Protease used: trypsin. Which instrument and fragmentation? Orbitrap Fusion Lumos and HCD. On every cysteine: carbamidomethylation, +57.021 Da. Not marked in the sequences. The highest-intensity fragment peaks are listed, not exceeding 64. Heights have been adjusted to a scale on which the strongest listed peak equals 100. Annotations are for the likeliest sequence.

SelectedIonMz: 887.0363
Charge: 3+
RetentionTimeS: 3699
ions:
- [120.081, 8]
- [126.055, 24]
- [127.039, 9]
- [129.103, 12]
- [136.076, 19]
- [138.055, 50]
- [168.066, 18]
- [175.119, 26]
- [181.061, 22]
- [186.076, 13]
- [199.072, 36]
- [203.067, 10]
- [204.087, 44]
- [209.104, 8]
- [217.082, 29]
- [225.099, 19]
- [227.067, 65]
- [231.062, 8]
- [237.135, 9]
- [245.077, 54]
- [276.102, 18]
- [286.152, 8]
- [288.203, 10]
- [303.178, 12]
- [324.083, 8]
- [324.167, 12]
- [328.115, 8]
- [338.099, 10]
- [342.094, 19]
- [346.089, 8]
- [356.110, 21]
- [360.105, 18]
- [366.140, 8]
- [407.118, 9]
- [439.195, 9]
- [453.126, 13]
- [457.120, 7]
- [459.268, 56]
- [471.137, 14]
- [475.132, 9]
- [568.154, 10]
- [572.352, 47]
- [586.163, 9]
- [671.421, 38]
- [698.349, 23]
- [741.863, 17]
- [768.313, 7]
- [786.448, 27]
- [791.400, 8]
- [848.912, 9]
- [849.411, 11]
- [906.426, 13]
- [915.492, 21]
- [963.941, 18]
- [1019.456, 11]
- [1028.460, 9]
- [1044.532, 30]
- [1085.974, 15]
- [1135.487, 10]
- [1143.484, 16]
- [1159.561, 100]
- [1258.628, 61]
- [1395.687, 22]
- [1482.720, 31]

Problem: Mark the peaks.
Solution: y1 at 175.119, y2 at 303.178, y4 at 459.268, y5 at 572.352, y6 at 671.421, y7 at 786.448, y8 at 915.492, y9 at 1044.532, y10 at 1159.561, y11 at 1258.628, y12 at 1395.687, y12++ at 698.349, y13 at 1482.720, y13++ at 741.863, y14++ at 791.400, y15++ at 848.912, y16++ at 906.426, y17++ at 963.941, y18++ at 1028.460, y19++ at 1085.974, y20++ at 1143.484, b2 at 245.077, y2-NH3 at 286.152, y18-H2O++ at 1019.456, b2-H2O at 227.067, b3-H2O at 356.110, b4-H2O at 471.137, b5-H2O at 586.163, a2 at 217.082, DD-CO internal at 203.067, SH internal at 225.099, DD internal at 231.062, HV internal at 237.135, VSH internal at 324.167, DED-H2O internal at 342.094, DDD internal at 346.089, DED internal at 360.105, DVSH internal at 439.195, DEDD internal at 475.132, y15++ isotope at 849.411

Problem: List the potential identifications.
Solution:
1. EDEDDEDDDVSHVDEEDVLGVQR (0.99)

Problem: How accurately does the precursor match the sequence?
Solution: With a calculated m/z of 887.0302, the error comes to +6.8 ppm.

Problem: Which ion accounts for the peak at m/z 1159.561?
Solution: The peak at m/z 1159.561 is the ion y10, which here means the last 10 residues (DEEDVLGVQR), charge 1+.

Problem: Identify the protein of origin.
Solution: Peroxisomal membrane protein PEX14 (Pex14, Q9R0A0, Mus musculus), residues 324 to 346.